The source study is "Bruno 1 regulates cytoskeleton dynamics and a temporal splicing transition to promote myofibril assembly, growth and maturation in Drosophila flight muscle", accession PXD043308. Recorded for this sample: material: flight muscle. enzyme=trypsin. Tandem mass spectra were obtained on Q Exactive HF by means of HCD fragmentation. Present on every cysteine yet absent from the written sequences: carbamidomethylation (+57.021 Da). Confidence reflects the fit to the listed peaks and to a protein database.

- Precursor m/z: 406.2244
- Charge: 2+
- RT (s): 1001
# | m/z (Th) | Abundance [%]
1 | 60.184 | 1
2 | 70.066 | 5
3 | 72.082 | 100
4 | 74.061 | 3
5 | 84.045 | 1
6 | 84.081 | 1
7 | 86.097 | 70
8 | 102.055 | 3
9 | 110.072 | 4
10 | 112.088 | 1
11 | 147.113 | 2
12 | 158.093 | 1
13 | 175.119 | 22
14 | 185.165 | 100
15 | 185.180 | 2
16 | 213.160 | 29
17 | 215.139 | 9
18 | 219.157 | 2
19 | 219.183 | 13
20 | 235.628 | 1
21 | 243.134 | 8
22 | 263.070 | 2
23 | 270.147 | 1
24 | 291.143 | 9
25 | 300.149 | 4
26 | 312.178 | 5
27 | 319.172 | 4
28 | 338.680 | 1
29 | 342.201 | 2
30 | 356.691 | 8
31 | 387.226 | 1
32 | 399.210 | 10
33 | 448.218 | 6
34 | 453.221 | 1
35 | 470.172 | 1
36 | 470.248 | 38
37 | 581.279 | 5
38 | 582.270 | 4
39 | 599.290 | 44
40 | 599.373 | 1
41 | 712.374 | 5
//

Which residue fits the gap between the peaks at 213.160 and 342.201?
The residue mass of glutamate (E) is 129.043, which matches the gap of 129.041.

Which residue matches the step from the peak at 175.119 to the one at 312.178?
A gap of 137.059 fits histidine (H), residue mass 137.059.

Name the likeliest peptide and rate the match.
VLEASHR
Posterior probability: 99%

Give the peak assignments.
175.119 y1
312.178 y2
399.210 y3
470.248 y4
235.628 y4^2
599.290 y5
300.149 y5^2
712.374 y6
356.691 y6^2
213.160 b2
342.201 b3
319.172 b6^2
158.093 y1-17
453.221 y4-17
581.279 y5-18
291.143 y5-18^2
185.165 a2
215.139 int(LE-28)
243.134 int(LE)
72.082 imm V
84.045 imm E-18
86.097 imm L/I
102.055 imm E
110.072 imm H
112.088 imm R-17

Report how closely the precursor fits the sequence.
Calculated m/z: 406.2247; error: -0.7 ppm.

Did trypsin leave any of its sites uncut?
No missed sites.

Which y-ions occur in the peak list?
y1, y2, y3, y4, y5 and y6.